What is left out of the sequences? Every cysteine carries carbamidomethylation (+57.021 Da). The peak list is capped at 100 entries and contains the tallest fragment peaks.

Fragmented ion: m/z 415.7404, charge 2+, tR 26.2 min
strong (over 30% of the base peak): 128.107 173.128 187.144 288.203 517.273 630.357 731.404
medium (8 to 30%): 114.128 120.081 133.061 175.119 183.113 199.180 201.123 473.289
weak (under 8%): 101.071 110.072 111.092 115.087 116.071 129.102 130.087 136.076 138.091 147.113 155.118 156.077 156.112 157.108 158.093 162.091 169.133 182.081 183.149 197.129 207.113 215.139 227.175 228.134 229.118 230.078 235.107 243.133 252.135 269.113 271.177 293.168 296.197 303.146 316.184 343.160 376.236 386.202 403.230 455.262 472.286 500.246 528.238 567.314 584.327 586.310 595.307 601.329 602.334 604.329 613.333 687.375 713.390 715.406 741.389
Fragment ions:
m/z 175.119: y1
m/z 288.203: y2
m/z 403.230: y3
m/z 517.273: y4
m/z 630.357: y5
m/z 731.404: y6
m/z 201.123: b2
m/z 157.108: y1-H2O
m/z 158.093: y1-NH3
m/z 271.177: y2-NH3
m/z 386.202: y3-NH3
m/z 500.246: y4-NH3
m/z 613.333: y5-NH3
m/z 713.390: y6-H2O
m/z 183.113: b2-H2O
m/z 296.197: b3-H2O
m/z 173.128: a2
m/z 187.144: int. TI-CO
m/z 197.129: int. TI-H2O
m/z 215.139: int. TI
m/z 228.134: int. IN
m/z 229.118: int. DL
m/z 230.078: int. ND
m/z 343.160: int. IND
Leading candidate: VTINDLR, firm
Calculated monoisotopic mass: 829.4658 Da; Share of listed intensity explained: 73%; Backbone bonds with an ion: 6 of 6; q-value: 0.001; Observed mass: 829.466 Da; Residues the ladder does not order: none

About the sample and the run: The enzyme used for digestion was trypsin. Data were collected with HCD fragmentation on Q Exactive HF.